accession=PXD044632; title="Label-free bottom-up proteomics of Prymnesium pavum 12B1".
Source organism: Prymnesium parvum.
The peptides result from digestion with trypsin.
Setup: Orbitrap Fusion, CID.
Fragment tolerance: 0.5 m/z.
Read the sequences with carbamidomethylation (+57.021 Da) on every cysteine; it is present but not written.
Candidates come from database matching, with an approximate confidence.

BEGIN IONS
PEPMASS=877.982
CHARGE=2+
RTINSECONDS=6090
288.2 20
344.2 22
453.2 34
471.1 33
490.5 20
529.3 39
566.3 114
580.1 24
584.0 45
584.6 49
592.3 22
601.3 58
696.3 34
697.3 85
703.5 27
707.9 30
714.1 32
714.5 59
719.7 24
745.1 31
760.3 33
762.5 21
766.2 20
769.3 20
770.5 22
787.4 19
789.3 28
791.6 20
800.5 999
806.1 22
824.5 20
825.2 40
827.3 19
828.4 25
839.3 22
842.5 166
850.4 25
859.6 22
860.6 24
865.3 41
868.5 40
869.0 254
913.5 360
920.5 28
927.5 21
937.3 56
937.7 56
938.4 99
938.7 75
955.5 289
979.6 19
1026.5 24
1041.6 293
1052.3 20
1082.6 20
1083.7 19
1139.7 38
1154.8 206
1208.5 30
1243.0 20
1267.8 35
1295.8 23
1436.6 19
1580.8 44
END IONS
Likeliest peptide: QEETLLQLPSSQLIR - very high, 99%
Modifications: none
Chemical formula: C76H131N21O26
Calculated monoisotopic mass: 1753.9574 Da
Intensity explained: 71%
Backbone bonds with an ion: 10 of 14
Protein match: PCI domain-containing protein (AB1Y20_017529, A0AB34JLI8)
Protein positions: 240-254
Protein's organism: Prymnesium parvum
Observed mass: 1753.949 Da
Order not shown by the fragments: Q1-T4, Q12-L13
Marked peaks:
288.2 y2
529.3 y4
703.5 y6
800.5 y7
913.5 y8
1041.6 y9
1154.8 y10
1267.8 y11
601.3 b5
714.5 b6
842.5 b7
955.5 b8
1139.7 b10
1580.8 b14
471.1 b4-NH3
696.3 b6-H2O
697.3 b6-NH3
824.5 b7-H2O
938.4 b8-NH3
927.5 a8
869.0 parent-H2O++